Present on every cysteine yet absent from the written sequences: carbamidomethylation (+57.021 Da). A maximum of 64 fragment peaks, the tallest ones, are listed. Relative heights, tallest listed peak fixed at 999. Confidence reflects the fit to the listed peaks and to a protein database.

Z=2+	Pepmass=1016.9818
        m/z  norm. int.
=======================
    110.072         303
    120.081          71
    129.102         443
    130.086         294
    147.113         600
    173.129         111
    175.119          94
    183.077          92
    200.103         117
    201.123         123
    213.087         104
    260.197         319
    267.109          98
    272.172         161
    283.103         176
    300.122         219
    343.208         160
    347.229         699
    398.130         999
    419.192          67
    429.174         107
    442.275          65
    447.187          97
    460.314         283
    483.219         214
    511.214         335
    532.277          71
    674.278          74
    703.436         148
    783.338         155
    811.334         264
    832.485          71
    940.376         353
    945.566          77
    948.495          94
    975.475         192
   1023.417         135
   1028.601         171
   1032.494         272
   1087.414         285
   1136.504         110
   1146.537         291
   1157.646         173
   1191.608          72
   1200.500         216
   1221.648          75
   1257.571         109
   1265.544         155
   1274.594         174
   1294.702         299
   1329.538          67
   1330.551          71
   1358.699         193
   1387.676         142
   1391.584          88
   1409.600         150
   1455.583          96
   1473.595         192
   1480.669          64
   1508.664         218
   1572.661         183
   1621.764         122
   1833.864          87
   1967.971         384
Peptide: AQPDSFLQNGPCFEVAPR
Confidence: 0.99
Also possible: none close
Mods: only the fixed ones
Calculated mass: 2031.9473 Da
Mass error: +0.9 ppm
Intensity explained: 17%
Cleavages seen: 11 of 17
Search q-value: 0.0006
Observed mass: 2031.949 Da
Order not fixed by the main ion series: A1-Q2, P3-D4, S5-F6, P11-E14
Peak identities: 1146.537: y10, 1032.494: y9, 975.475: y8, 1274.594: y11, 272.172: y2, 343.208: y3, 1387.676: y12, 1621.764: y14, 200.103: b2, 1257.571: y11-NH3, 175.119: y1, 183.077: b2-NH3, 1833.864: y16, 120.081: Imm-F, 442.275: y4

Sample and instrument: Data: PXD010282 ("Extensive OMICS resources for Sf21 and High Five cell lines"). Species listed for the study: Spodoptera frugiperda and Trichoplusia ni. Sample details: strain: Sf21; material: cells; extract: tryptic peptides, high pH reversed-phase prefractionated; method: MaxQuant Andromeda peak list, HCD FTMS. Digestion protease: trypsin. Fragments with a clear isotope pattern were recalculated as singly charged ions.